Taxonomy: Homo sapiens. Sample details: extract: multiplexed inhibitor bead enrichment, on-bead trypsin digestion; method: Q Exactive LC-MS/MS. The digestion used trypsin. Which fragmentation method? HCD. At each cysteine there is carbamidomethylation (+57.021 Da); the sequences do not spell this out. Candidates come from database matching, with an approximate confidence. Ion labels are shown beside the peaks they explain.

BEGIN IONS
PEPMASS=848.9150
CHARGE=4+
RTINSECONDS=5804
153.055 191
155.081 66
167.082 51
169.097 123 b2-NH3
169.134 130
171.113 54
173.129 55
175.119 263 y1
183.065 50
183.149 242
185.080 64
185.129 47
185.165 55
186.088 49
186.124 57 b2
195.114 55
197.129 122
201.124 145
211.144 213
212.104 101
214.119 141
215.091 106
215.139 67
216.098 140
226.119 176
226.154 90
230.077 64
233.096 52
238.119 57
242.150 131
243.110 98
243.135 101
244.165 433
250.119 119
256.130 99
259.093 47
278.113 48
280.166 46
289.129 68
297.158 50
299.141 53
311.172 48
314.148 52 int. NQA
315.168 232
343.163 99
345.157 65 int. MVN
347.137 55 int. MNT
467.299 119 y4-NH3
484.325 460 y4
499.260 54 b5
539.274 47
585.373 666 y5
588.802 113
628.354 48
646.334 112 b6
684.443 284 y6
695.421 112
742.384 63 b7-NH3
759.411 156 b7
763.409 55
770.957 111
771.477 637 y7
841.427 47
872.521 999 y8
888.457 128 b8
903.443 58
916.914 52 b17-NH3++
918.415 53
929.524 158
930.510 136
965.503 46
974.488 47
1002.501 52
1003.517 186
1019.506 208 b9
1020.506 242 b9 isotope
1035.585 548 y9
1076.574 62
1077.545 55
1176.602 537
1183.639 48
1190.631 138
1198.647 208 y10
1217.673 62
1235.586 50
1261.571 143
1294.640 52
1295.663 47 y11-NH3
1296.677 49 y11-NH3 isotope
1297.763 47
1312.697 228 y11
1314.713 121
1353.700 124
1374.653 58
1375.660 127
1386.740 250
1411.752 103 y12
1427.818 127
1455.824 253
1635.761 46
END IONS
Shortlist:
* GKNQAFIEMNTEEAANTMVNYYTSVTPVLR selected as M+1 [leaning, 70%]
* GKNQAFIEMN[Deamidated]TEEAANTMVNYYTSVTPVLR [doubtful, 15%]
From protein: Polypyrimidine tract-binding protein 1 (PTBP1, P26599) | Position in protein: 93-122 | Taxon: Homo sapiens | Precursor neutral mass: 3391.631 Da (M+1 peak)